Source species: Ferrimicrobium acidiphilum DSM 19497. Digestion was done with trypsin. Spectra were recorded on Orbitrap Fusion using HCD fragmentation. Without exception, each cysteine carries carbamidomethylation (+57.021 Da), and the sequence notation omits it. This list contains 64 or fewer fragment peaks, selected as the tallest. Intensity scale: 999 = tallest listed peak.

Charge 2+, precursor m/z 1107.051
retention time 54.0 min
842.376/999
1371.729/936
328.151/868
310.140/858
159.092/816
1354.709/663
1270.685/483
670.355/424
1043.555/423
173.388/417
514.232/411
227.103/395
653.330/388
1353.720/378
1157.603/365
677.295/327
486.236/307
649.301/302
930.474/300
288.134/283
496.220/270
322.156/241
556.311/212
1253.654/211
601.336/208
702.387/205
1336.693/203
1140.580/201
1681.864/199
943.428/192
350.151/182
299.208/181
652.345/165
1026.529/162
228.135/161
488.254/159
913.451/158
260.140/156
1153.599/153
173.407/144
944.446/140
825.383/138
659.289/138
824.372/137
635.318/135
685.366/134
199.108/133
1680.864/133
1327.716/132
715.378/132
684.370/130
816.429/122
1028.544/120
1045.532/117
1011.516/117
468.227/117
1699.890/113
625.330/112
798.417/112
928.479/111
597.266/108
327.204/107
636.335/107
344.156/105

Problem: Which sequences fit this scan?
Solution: LGGVTQNPYLNLTPETWYF
Assignment confidence: very high, 99%

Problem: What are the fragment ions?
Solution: {"y_6": 842.38, "b_13": 1371.73, "int. TPE": 328.15, "int. TPE-H2O": 310.14, "Imm-W": 159.09, "b_13-NH3": 1354.71, "b_12": 1270.69, "b_7": 670.36, "b_10": 1043.56, "int. PETW": 514.23, "int. PE": 227.10, "b_7-NH3": 653.33, "b_13-H2O": 1353.72, "b_11": 1157.60, "int. PETWY": 677.30, "b_9": 930.47, "int. TW": 288.13, "int. WY-CO": 322.16, "b_6": 556.31, "b_12-NH3": 1253.65, "int. PYLNL": 601.34, "int. PYLNLT": 702.39, "b_11-NH3": 1140.58, "b_16-NH3": 1681.86, "y_7": 943.43, "int. WY": 350.15, "a_4": 299.21, "b_7-H2O": 652.35, "b_10-NH3": 1026.53, "b_3": 228.14, "int. NPYL": 488.25, "b_9-NH3": 913.45, "int. TW-CO": 260.14, "y_6-H2O isotope": 825.38, "y_6-H2O": 824.37, "int. TP": 199.11, "b_16-H2O": 1680.86, "b_4": 327.20, "int. TQN": 344.16}

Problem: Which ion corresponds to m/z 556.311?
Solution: m/z 556.311 is assigned as b_6, that is, the first 6 residues (LGGVTQ), charge 1+.